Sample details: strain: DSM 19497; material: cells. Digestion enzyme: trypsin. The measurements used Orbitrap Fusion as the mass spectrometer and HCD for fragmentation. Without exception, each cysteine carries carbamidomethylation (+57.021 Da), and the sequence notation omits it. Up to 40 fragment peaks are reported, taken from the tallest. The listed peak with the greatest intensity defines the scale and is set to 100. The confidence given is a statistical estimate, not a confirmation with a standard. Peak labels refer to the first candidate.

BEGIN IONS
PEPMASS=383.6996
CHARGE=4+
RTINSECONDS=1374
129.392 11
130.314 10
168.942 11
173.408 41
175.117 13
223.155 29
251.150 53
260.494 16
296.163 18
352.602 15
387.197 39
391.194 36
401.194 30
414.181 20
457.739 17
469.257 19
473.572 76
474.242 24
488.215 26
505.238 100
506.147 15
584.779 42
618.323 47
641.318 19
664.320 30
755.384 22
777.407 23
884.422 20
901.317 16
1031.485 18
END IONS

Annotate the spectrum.
y1 +R (175.117), y3 +SE (391.194), y4 +N (505.238), y5 +L (618.323), y6 +H (755.384), y7 +E (884.422), y8 +F (1031.485), y9++ +H (584.779), y10++ +L (641.318), y11+++ +H (473.572), b2 +LH (251.150), b6 (777.407), b7++ +H (457.739), y4-NH3 (488.215), a2 (223.155)

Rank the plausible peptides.
LHLHFEHLNSER
Confidence in the match: firm, 99%
Not ruled out: none

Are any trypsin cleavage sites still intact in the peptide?
There are none.

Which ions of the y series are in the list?
y1, y3, y4, y5, y6, y7, y8, y9, y10 and y11.

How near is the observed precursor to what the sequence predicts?
Against the calculated m/z of 383.6996, the error is +0.1 ppm.